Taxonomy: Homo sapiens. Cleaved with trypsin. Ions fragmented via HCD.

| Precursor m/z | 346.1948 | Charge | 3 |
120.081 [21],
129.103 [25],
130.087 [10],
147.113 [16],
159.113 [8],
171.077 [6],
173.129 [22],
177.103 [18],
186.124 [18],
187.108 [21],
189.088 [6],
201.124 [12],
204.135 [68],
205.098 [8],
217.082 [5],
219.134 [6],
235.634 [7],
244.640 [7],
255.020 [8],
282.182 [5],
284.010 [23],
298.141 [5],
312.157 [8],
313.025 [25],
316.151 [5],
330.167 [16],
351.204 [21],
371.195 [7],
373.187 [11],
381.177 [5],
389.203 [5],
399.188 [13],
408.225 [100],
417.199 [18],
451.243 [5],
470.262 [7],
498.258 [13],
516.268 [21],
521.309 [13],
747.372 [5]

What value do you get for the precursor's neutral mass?
The m/z less the proton mass (1.00728), all multiplied by 3, is 1035.563 Da.

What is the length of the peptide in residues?
Residue count: 10.

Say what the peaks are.
120.081 -> immonium F; 129.103 -> y1-H2O; 130.087 -> y1-NH3; 147.113 -> y1; 159.113 -> a2; 173.129 -> int SL-CO; 177.103 -> int GF-CO; 186.124 -> y2-H2O; 187.108 -> b2; 189.088 -> int SE-CO; 201.124 -> int SL; 204.135 -> y2; 205.098 -> int GF; 217.082 -> int SE; 282.182 -> b3-H2O; 312.157 -> int LSE-H2O; 330.167 -> int LSE; 351.204 -> y3; 408.225 -> y4; 417.199 -> int SLSE; 498.258 -> b5-H2O; 516.268 -> b5; 521.309 -> y5

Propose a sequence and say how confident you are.
VSLSEIGFGK
Reliability: 0.99
Lower-ranked matches: -

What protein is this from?
Cyclin-dependent kinase 16 (CDK16, Q00536), residues 152 to 161.

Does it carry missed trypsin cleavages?
No site was missed.

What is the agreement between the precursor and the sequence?
A theoretical m/z of 346.1940 puts the error at +2.4 ppm.

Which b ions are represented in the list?
b2 and b5.